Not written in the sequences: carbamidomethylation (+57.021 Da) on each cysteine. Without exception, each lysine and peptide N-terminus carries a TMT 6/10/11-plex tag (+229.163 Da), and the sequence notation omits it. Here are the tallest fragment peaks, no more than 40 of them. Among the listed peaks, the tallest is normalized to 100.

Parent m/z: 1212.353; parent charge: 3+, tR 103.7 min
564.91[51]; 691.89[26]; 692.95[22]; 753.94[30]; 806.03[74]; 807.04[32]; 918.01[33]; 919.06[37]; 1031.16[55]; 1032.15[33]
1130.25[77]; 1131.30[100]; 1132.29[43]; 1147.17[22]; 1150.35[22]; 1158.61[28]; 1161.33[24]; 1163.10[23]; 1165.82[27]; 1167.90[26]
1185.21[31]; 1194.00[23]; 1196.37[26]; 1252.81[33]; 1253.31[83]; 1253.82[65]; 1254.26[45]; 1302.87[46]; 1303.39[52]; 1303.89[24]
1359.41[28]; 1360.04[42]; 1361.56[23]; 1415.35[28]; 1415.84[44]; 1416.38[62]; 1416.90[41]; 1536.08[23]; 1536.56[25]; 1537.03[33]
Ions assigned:
1253.31  y22++
1302.87  y23++ +V
1415.84  y25++ +LI
691.89  b4
1031.16  b7 +ILI
1130.25  b8 +V
1147.17  y8-NH3
1359.41  y11-H2O or y24++
1536.08  y27++ or b27-H2O++
1032.15  b7 isotope
Matches:
- GYNQILIVPMGATSILIDEAAASRN[Deamidated]FLAVK	speculative, 35%
- GYN[Deamidated]QILIVPMGATSILIDEAAASRNFLAVK	speculative, 15%
- anything else	tentative, 50%
Measured neutral mass: 3634.037 Da

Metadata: Species: Homo sapiens. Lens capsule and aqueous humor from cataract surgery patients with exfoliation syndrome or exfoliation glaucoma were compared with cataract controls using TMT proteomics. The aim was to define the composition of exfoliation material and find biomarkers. Sample details: material: lens capsule; fraction: 35% acetonitrile elution step. The enzyme used for digestion was trypsin. The instrument in this experiment was Orbitrap Fusion; ions were fragmented by CID. The fragment scans are low resolution (about ±0.5 m/z).